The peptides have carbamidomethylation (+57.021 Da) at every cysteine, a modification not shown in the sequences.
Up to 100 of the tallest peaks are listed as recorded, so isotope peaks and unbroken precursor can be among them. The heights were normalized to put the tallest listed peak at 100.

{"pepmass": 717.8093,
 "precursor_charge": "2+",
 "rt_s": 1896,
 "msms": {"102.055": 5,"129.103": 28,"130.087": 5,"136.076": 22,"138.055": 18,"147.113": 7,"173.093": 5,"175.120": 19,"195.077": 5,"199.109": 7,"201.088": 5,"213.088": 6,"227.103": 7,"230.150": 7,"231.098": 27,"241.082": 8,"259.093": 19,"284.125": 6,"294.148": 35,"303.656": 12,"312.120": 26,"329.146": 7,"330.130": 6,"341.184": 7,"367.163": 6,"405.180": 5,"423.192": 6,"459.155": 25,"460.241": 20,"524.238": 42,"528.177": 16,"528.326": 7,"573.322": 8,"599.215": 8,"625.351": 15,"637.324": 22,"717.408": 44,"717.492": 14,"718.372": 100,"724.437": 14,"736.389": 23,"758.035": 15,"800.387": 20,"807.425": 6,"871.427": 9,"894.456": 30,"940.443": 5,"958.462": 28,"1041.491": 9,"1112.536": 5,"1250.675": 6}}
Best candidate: EEAM[Oxidation]SAYITEM[Oxidation]K
Probability correct: 99%
Could also be: none close
Modifications: oxidation on M4 and oxidation on M11
Mass error: -1.0 ppm
Cleavages seen: 10 of 11
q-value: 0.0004
Explained peaks:
y4	524.238
y2	294.148
y8-CH4SO	894.456
y1-H2O	129.103
y8	958.462
a2	231.098
b3-H2O	312.120
b4-H2O	459.155
y6-CH4SO	736.389
y5	637.324
imm Y	136.076
y6	800.387
y4-CH4SO	460.241
b2	259.093
y7	871.427
y9-CH4SO	1041.491
b2-H2O	241.082
y5-CH4SO	573.322
y1	147.113
y2-CH4SO	230.150
b3	330.130
y7-CH4SO	807.425
y3	423.192
int EA-CO	173.093
y10-CH4SO	1112.536
y8-H2O	940.443
a1	102.055
y3-H2O	405.180
y1-NH3	130.087
int EA	201.088

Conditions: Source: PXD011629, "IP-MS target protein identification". Peptides were generated by digestion with trypsin. The data were collected using HCD fragmentation.